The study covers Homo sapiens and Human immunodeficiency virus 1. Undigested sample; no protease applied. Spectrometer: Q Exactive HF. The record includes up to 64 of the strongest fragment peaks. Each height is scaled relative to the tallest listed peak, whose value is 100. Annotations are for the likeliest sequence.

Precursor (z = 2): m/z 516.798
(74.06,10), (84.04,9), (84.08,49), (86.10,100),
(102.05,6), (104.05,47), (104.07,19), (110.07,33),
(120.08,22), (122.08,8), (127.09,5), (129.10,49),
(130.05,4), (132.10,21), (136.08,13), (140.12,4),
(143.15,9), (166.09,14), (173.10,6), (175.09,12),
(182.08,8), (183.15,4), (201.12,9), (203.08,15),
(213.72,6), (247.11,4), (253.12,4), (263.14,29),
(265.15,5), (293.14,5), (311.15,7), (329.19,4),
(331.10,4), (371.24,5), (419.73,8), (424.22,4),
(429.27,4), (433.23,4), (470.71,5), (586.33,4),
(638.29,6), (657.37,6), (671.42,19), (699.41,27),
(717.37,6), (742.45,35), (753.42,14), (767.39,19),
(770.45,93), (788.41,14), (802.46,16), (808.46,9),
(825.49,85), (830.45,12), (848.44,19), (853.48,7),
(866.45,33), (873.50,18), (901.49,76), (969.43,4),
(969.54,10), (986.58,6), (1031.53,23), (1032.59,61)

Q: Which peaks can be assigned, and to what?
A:
74.06  imm T
84.04  imm E-H2O
84.08  imm K-NH3
86.10  imm L/I
102.05  imm E
104.05  imm M
132.10  y1
263.14  y2
586.33  b5
671.42  a6
699.41  b6
742.45  a7
753.42  b7-NH3
770.45  b7
873.50  a8
901.49  b8
1032.59  precursor

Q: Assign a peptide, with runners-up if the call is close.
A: KTREAIAML
Confidence: 85%
Other possibilities: ISRTQALML (prob. 10%)
Different peptides fit this precursor.